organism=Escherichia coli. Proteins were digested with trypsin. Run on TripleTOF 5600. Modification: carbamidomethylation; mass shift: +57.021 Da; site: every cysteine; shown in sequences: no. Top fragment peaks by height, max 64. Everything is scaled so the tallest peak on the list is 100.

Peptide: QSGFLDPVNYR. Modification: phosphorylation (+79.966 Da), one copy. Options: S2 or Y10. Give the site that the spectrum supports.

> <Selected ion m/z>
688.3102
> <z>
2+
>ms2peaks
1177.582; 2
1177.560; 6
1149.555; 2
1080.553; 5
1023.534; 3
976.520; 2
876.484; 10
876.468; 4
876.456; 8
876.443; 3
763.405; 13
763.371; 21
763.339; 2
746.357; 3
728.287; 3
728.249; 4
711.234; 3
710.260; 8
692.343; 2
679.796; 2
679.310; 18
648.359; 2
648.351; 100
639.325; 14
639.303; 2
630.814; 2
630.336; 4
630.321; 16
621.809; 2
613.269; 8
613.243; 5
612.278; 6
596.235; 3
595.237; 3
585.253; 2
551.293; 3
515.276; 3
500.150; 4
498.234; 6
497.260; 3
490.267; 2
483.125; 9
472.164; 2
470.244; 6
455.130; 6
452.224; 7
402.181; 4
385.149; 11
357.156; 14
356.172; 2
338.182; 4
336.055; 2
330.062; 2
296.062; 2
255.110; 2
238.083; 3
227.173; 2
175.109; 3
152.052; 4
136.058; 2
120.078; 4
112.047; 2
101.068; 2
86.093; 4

With the modification at S2, the peptide reads QS(ph)GFLDPVNYR. y(5) at 648.351, y(6) at 763.371 and y(7) at 876.456 can be explained by S2 but not by Y10.

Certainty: 99%
Ions assigned: 86.093: imm(L/I), 120.078: imm(F), 255.110: b(3)-98, 296.062: b(2), 336.055: b(3)-17, 338.182: y(2), 402.181: b(4)-98, 452.224: y(3), 483.125: b(4)-17, 500.150: b(4), 551.293: y(4), 595.237: b(5)-18, 613.243: b(5), 639.325: parent-98(2+), 648.351: y(5), 679.310: parent-18(2+), 679.796: parent-17(2+), 710.260: b(6)-18, 711.234: b(6)-17, 746.357: y(6)-17, 763.371: y(6), 876.456: y(7), 1023.534: y(8), 1080.553: y(9), 1149.555: y(10)-98